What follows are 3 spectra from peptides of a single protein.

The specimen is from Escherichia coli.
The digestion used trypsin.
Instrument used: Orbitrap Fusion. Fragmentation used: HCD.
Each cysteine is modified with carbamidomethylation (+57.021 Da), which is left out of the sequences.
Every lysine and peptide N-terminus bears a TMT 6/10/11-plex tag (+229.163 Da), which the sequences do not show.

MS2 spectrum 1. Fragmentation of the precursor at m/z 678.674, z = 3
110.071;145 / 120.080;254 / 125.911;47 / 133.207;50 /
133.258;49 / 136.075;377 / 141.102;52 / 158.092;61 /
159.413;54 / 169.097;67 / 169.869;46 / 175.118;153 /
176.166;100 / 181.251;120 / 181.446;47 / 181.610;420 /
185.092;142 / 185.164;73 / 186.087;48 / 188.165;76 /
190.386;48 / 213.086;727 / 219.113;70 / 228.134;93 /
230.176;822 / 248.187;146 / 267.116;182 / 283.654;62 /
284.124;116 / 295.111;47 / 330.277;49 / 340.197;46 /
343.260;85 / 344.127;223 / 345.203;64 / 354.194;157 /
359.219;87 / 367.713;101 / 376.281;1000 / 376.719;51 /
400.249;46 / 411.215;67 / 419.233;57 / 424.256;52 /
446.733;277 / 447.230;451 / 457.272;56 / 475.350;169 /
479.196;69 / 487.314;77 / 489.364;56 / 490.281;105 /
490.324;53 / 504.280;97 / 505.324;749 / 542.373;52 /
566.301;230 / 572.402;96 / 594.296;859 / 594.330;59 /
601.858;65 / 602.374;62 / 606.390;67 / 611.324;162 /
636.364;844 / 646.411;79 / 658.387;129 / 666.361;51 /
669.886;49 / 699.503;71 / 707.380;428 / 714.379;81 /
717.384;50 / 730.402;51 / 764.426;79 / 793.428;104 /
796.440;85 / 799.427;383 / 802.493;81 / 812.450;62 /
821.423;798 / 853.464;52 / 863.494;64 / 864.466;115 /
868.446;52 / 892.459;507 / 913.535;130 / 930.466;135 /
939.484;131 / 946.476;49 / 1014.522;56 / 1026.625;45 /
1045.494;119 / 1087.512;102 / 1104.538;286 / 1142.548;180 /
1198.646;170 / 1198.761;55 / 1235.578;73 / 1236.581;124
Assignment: GCFLNAPDMYMEK (prob. 99%)
Fragment annotation: 376.281 (y_1) | 505.324 (y_2) | 636.364 (y_3) | 799.427 (y_4) | 930.466 (y_5) | 1045.494 (y_6) | 1142.548 (y_7) | 447.230 (b_2) | 594.296 (b_3) | 707.380 (b_4) | 821.423 (b_5) | 892.459 (b_6) | 1104.538 (b_8) | 1235.578 (b_9) | 487.314 (y_2-H2O) | 1087.512 (b_8-NH3) | 419.233 (a_2) | 566.301 (a_3) | 793.428 (a_5) | 864.466 (a_6) | 141.102 (int. AP-CO) | 158.092 (int. NA-CO) | 169.097 (int. AP) | 185.092 (int. PD-CO) | 186.087 (int. NA) | 213.086 (int. PD) | 228.134 (int. LN) | 267.116 (int. MY-CO) | 284.124 (int. APD) | 295.111 (int. MY) | 344.127 (int. PDM) | 120.080 (imm. F) | 136.075 (imm. Y)

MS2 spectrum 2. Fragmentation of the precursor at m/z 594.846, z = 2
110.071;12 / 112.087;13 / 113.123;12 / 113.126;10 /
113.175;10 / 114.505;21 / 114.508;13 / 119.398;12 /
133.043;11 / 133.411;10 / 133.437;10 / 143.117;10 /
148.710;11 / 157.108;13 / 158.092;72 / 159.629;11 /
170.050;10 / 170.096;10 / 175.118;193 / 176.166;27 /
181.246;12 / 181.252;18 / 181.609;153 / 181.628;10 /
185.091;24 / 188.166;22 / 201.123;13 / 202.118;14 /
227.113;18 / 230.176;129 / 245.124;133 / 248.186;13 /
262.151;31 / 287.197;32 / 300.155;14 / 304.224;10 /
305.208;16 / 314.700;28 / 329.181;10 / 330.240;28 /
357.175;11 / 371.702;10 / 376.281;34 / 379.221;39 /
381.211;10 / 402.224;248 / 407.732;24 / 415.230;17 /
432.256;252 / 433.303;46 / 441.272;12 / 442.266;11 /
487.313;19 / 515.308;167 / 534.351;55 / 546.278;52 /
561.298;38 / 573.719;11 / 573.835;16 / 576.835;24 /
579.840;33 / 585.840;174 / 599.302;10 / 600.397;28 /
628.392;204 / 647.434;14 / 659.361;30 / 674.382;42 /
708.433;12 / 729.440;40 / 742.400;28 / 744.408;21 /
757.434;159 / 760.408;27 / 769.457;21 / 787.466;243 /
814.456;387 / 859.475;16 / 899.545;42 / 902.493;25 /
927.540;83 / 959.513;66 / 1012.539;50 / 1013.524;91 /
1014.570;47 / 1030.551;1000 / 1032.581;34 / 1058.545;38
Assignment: GDLLEGISR (prob. 99%)
Fragment annotation: 175.118 (y_1) | 262.151 (y_2) | 432.256 (y_4) | 561.298 (y_5) | 674.382 (y_6) | 787.466 (y_7) | 902.493 (y_8) | 287.197 (b_1) | 402.224 (b_2) | 515.308 (b_3) | 628.392 (b_4) | 757.434 (b_5) | 814.456 (b_6) | 927.540 (b_7) | 1014.570 (b_8) | 157.108 (y_1-H2O) | 158.092 (y_1-NH3) | 245.124 (y_2-NH3) | 415.230 (y_4-NH3) | 329.181 (y_6-NH3^2+) | 769.457 (y_7-H2O) | 487.313 (a_3) | 600.397 (a_4) | 729.440 (a_5) | 899.545 (a_7) | 585.840 (precursor-H2O^2+) | 201.123 (int. IS) | 300.155 (int. LEG) | 112.087 (imm. R-NH3)
Looks chimeric with: SNDLTVNCLTGK (3+, m/z 594.00): 534.351 (y_3) | 647.434 (y_4) | 659.361 (b_4) | 760.408 (b_5) | 859.475 (b_6)

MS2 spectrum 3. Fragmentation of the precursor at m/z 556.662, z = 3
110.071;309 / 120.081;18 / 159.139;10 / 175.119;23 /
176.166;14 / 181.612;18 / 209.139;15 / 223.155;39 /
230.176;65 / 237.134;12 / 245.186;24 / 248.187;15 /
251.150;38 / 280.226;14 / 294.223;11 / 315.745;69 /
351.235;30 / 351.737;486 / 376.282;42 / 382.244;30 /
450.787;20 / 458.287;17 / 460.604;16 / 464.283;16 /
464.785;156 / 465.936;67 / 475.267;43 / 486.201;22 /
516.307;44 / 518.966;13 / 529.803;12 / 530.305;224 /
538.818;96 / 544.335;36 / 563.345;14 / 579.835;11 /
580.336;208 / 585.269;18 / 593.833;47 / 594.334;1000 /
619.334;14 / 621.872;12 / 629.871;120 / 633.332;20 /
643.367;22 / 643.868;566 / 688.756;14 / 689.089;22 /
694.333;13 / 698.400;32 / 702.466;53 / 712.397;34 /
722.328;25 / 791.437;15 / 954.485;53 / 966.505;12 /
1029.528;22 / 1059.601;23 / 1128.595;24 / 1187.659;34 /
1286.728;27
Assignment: KDPEMQVHIL (prob. 99%)
Fragment annotation: 245.186 (y_2) | 382.244 (y_3) | 966.505 (y_8) | 294.223 (b_1^2+) | 702.466 (b_2) | 351.737 (b_2^2+) | 464.785 (b_4^2+) | 1059.601 (b_5) | 530.305 (b_5^2+) | 1187.659 (b_6) | 594.334 (b_6^2+) | 1286.728 (b_7) | 643.868 (b_7^2+) | 712.397 (b_8^2+) | 237.134 (int. VH) | 110.071 (imm. H)

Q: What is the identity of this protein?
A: Fructose-1,6-bisphosphatase 1 class 2 (glpX, P0A9C9).

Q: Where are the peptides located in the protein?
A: GCFLNAPDMYMEK (110-122), GDLLEGISR (288-296), KDPEMQVHIL (327-336).

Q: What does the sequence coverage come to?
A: Coverage 10% (32/336 residues).